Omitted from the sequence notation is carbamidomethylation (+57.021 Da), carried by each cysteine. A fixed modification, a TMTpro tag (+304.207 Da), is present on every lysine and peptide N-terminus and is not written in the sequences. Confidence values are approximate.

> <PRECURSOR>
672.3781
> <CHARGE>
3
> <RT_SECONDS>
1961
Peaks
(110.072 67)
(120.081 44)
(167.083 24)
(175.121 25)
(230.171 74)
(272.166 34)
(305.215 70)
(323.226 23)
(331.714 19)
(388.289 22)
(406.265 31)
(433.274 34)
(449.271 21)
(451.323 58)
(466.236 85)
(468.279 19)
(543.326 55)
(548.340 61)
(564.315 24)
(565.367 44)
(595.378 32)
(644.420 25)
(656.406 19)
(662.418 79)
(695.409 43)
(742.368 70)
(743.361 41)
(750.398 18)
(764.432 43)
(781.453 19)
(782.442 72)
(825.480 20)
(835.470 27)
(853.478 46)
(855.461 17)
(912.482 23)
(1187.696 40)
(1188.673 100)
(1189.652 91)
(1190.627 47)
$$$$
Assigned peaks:
ion	m/z
y1	451.323
y2	565.367
y3	662.418
y3^2	331.714
b2	449.271
b3	548.340
b4	695.409
b5	782.442
b6	853.478
b5-H2O	764.432
b6-H2O	835.470
a6	825.480
Imm-F	120.081
cleaved tag	305.215
Match: GSVFSAPSASGTPNK
Match confidence: 0.99
Other possibilities: none found
PTMs: only the fixed ones
Molecular formula: C76[13C]14H145N19[15N]4O28
Calculated mass: 2014.0980 Da
Intensity explained: 38%
Bond coverage: 8 of 14
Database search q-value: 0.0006
Protein: Caldesmon 1 (Cald1, E9QA15)
Residues: 694-708
Observed mass: 2014.112 Da

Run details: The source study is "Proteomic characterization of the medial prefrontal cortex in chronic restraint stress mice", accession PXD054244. Taxon: Mus musculus. The sample: material: medial prefrontal cortex. Digestion enzyme: trypsin. Data acquired on Orbitrap Fusion Lumos.